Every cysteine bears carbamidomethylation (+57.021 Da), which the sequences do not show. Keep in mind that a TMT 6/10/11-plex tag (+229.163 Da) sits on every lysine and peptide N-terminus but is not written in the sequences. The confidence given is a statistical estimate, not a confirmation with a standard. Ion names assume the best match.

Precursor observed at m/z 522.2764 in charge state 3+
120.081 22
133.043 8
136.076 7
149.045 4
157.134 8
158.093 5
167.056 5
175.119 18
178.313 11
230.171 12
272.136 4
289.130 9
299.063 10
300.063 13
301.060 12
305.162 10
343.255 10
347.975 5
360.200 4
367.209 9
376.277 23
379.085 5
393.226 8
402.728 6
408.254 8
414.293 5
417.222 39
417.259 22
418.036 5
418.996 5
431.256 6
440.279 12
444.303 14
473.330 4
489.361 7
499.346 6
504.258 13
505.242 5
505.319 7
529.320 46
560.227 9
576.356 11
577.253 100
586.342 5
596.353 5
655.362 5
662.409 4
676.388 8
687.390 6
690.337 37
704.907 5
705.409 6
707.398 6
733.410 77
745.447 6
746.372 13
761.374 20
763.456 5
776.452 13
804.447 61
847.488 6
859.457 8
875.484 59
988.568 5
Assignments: 577.253 = y5; 733.410 = b5; 804.447 = b6; 875.484 = b7; 529.320 = b3; 417.222 = y4; 690.337 = y6; 120.081 = imm F; 761.374 = y7; 175.119 = y1; 776.452 = a6; 230.171 = whole tag; 343.255 = b1; 560.227 = y5-NH3; 289.130 = y5^2+; 133.043 = imm C(cam); 676.388 = b4; 847.488 = a7; 414.293 = b2; 988.568 = b8; 158.093 = y1-NH3; 360.200 = y3; 272.136 = y2-NH3
First choice: LADFGAAICGANR 0.99
Molecular formula: C64[13C]4H110N19[15N]O20S; Theoretical neutral mass: 1563.8031 Da; Precursor mass error: +2.8 ppm; Share of listed intensity explained: 63%; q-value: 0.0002; Precursor neutral mass: 1563.807 Da; Order not fixed by the main ion series: A11-N12

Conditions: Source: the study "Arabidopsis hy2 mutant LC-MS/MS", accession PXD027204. The origin of the sample is Arabidopsis thaliana. Conditions of this sample: strain: Col-4; material: seedlings; genotype: wild type; medium: half-strength Murashige and Skoog, 1% sucrose, agar; fraction: 5. The digesting enzyme was trypsin. Which instrument and fragmentation? Orbitrap Fusion Lumos and HCD.